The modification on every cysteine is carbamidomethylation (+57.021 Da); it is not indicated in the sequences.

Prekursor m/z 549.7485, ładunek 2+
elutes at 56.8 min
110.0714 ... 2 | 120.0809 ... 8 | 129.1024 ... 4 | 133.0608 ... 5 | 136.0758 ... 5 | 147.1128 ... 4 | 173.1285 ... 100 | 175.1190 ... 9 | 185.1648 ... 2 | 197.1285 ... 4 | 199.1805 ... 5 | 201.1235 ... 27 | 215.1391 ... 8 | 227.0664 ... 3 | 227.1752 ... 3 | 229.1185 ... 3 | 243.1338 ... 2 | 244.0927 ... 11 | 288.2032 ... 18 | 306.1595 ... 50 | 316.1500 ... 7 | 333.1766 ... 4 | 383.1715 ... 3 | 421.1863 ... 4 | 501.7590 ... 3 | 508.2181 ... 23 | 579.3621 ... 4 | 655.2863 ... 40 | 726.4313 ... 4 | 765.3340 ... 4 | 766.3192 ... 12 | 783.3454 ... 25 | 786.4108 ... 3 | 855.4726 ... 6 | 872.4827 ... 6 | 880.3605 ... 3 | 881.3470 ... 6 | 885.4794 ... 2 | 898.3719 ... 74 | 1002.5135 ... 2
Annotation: 175.1190: y1 | 306.1595: y2 | 421.1863: y3 | 508.2181: y4 | 655.2863: y5 | 783.3454: y6 | 898.3719: y7 | 201.1235: b2 | 316.1500: b3 | 765.3340: y6-H2O | 766.3192: y6-NH3 | 383.1715: y6-H2O++ | 880.3605: y7-H2O | 881.3470: y7-NH3 | 173.1285: a2 | 229.1185: int. LD | 244.0927: int. DQ | 120.0809: immonium F
Candidate sequences: {"SLDQFSDMR": "very strong, 99%"}
PTMs: none | Precursor mass error: +1.2 ppm | Matched intensity: 81% | Backbone bonds with an ion: 7 of 8 | Residues whose order the peaks leave open: S1-L2

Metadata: The biological source of the sample is Mus musculus. Experimental condition: strain: Min6; material: pancreatic beta cell line cells; treatment: anti-Flag pull-down; extract: Flag immunoprecipitation eluate. Proteolysis was carried out with trypsin. Data were collected with HCD fragmentation on Orbitrap Fusion Lumos.